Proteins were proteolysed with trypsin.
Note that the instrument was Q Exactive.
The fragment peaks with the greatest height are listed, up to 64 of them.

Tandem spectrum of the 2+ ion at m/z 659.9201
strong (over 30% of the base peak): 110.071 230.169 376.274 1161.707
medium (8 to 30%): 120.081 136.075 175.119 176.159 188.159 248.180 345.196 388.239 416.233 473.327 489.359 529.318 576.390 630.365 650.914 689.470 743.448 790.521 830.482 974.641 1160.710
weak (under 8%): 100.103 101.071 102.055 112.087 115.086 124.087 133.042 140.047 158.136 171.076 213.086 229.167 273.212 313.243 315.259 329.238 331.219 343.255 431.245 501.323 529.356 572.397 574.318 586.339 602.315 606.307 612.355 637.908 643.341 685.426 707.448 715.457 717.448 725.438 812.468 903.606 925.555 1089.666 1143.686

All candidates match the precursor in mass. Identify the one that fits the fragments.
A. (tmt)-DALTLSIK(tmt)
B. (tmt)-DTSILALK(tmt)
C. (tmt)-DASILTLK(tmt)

Choice A, (tmt)-DALTLSIK(tmt).

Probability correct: 99%
Identified fragments: whole tag (230.169); b1 (345.196); y1 (376.274); a2 (388.239); b2 (416.233); y2 (489.359); a3 (501.323); b3 (529.318); y3 (576.390); b4-18 (612.355); b4 (630.365); prec-18(2+) (650.914); y4 (689.470); a5 (715.457); b5-18 (725.438); b5 (743.448); y5 (790.521); b6-18 (812.468); b6 (830.482); y6 (903.606); b7-18 (925.555); y7 (974.641)